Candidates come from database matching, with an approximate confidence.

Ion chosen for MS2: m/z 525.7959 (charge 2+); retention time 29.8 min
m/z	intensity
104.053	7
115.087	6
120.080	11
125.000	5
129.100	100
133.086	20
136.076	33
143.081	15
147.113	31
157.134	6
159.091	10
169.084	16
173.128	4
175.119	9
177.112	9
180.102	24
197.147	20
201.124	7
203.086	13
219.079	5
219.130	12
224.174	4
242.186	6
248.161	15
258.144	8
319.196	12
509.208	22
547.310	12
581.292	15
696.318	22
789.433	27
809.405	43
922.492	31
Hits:
1) KLIDFDATK, probability 99%
PTMs: none | Chemical formula: C48H79N11O15 | Theoretical neutral mass: 1049.5757 Da | Error: +1.5 ppm | Cleavages seen: 7 of 8 | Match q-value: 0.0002 | Precursor neutral mass: 1049.577 Da | Residues the ladder does not order: F5-D6
Peak identities:
120.080: immonium F
147.113: y1
224.174: b2-H2O
242.186: b2
248.161: y2
319.196: y3
581.292: y5
696.318: y6
809.405: y7
922.492: y8

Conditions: Material from Arabidopsis thaliana was analysed. Digestion was done with trypsin. Analysis was carried out on Orbitrap Exploris 480.